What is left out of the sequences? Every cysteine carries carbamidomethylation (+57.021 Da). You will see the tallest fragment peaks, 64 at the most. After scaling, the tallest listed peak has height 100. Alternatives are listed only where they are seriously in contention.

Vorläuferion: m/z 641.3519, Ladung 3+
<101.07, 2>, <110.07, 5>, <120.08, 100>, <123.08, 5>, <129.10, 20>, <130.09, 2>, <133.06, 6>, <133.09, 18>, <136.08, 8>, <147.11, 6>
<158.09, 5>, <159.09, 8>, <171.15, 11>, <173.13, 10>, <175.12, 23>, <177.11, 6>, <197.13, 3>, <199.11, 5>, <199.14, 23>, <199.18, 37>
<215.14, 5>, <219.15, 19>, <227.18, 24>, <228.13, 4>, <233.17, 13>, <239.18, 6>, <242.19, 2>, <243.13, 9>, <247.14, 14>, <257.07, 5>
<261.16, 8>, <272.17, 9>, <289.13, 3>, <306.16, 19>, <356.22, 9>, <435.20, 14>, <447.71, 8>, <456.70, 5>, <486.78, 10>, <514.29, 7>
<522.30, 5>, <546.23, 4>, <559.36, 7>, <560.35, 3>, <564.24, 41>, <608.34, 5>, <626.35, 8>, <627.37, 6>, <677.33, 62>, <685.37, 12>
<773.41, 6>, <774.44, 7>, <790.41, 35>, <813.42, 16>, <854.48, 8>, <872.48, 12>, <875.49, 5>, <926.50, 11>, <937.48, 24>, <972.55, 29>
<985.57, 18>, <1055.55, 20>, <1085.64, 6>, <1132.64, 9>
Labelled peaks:
120.08 → immonium F
158.09 → y1-NH3
175.12 → y1
199.18 → int(LL-CO)
215.14 → int(LE-CO)
219.15 → a2
227.18 → int(LL)
233.17 → int(FI-CO)
242.19 → int(IK)
243.13 → int(LE)
247.14 → b2
261.16 → int(FI)
289.13 → y2-NH3
306.16 → y2
356.22 → int(LLE)
435.20 → y3
546.23 → y4-H2O
559.36 → b5
564.24 → y4
677.33 → y5
790.41 → y6
854.48 → b8-H2O
872.48 → b8
937.48 → y7
985.57 → b9
1132.64 → b10
Interpretation: VFIKAPESLFLLEEMR (prob. 99%)
Molecular formula: C90H144N20O24S
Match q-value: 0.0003
Protein's organism: Mus musculus
Precursor neutral mass: 1921.034 Da
Order not fixed by the main ion series: V1-F2, I3-A5, P6-S8

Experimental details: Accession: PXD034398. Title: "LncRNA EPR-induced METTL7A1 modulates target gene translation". The sample was obtained from Mus musculus. The study examines how the lncRNA EPR induces Mettl7a1 in mouse mammary gland cells and what METTL7A1 does in the cytoplasm. Mass spectrometry identified proteins co-purifying with FLAG-tagged METTL7A1 in NMuMG cells compared with mock cells, pointing to translation initiation factors and RNA-binding proteins. For digestion, trypsin was used. Which instrument? Q Exactive.